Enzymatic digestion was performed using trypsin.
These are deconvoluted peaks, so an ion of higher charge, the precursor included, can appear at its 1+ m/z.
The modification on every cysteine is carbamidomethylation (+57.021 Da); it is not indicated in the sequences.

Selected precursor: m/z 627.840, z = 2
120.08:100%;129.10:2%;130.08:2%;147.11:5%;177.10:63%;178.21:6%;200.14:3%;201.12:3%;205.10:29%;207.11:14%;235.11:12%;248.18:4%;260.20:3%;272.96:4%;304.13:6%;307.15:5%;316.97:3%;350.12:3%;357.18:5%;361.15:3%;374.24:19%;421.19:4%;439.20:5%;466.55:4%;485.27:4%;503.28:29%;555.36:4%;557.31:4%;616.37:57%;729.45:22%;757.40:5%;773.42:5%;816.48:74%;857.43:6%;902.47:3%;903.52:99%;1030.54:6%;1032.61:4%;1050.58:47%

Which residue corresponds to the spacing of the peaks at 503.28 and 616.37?
Observed 113.09, residue mass 113.08, matched to leucine or isoleucine (L/I).

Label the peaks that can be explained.
y1+ 147.11, y2+ 260.20, y3+ 374.24, y4+ 503.28, y5+ 616.37, y6+ 729.45, y7+ 816.48, y8+ 903.52, y9+ 1050.58, b2+ 205.10, b4+ 439.20, y1-H2O+ 129.10, y1-NH3+ 130.08, y4-H2O+ 485.27, b4-H2O+ 421.19, a2+ 177.10, int. FS-CO 207.11, int. FS 235.11, int. IEN 357.18, Imm-F 120.08

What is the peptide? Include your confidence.
1. GFFSSIIENIK: 99%